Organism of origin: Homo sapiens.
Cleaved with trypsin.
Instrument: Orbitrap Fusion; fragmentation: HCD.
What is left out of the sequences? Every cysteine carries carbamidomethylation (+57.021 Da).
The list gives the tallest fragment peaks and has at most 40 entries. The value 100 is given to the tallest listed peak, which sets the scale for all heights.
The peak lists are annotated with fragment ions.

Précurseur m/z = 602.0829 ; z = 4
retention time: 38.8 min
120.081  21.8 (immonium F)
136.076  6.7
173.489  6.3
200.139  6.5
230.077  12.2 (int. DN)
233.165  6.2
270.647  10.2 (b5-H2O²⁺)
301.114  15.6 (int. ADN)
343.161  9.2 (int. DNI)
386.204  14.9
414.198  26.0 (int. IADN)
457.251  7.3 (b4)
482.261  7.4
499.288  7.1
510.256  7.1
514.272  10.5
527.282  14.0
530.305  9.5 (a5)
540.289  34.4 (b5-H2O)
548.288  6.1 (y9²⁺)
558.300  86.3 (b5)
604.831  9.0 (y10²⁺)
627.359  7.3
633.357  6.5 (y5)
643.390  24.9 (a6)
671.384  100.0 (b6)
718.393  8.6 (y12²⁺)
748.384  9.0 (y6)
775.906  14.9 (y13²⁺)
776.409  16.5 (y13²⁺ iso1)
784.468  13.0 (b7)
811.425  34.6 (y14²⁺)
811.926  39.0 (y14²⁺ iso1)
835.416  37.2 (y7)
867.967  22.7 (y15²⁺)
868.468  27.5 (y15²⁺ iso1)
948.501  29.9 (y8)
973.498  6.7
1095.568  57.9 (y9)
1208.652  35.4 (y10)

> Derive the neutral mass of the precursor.
2404.302 Da, i.e. (m/z − 1.00728) × 4.

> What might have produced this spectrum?
* RQATTIIADNIIFLSDQTKEK (prob. 0.99)